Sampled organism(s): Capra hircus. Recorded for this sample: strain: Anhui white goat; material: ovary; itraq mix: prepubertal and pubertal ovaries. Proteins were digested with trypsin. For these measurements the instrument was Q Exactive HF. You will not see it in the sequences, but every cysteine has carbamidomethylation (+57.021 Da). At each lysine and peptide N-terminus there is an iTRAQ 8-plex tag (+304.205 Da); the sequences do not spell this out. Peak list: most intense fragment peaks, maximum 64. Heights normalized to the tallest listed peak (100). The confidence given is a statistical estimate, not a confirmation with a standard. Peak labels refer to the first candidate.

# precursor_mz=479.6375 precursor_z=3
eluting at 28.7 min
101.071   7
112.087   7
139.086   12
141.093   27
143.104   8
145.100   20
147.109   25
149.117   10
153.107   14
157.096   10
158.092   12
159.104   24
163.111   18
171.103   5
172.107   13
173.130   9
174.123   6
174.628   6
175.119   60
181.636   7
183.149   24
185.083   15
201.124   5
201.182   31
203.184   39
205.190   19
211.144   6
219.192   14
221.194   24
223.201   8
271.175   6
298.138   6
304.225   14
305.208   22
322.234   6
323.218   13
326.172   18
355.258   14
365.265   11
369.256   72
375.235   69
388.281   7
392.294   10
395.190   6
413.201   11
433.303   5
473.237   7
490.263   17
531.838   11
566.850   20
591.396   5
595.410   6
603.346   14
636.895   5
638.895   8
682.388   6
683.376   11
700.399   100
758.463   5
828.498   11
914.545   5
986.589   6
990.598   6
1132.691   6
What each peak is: y1 at 175.119; y3 at 375.235; y4 at 490.263; y5 at 603.346; y6 at 700.399; b1^2+ at 369.256; b4^2+ at 531.838; y1-17 at 158.092; y2-17 at 271.175; y4-17 at 473.237; y6-18 at 682.388; y6-17 at 683.376; b5-17 at 1132.691; b5-17^2+ at 566.850; SL-28 internal at 173.130; PI-28 internal at 183.149; SL internal at 201.124; PI internal at 211.144; PID internal at 326.172; PIDS internal at 413.201; imm(R-17) at 112.087
Assignment: KPIDSLR - confident
Mods: only the fixed ones | Elemental formula: C50[13C]14H113N17[15N]2O17 | Precursor error: -4.6 ppm | Matched intensity: 48% | Cleavages seen: 5 of 6 | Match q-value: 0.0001 | Order taken from the database: S5-L6